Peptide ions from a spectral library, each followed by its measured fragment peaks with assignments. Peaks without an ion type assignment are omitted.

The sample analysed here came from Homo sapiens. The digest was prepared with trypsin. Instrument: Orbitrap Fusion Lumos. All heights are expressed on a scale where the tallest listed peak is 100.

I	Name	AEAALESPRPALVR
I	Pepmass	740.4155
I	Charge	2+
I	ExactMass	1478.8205
173.092 12 a2
175.118 100 y1
201.087 38 b2
256.166 7 internal AAL
272.124 50 b3
315.166 8 a4
343.161 36 b4
404.762 12 y7++
439.766 7 y8-NH3++
448.277 50 y8++
555.362 27 y5
640.379 76 y12++
731.410 16 precursor-H2O++
731.912 18 precursor-H2O++ 13C
791.489 42 y7-NH3
878.522 45 y8-NH3
897.484 7 a9
925.473 17 b9
1007.564 59 y9-NH3
1120.649 28 y10-NH3
1191.689 12 y11-NH3
1206.653 10 b12
1277.721 32 a13
1305.722 48 b13
END
Match confidence: 99%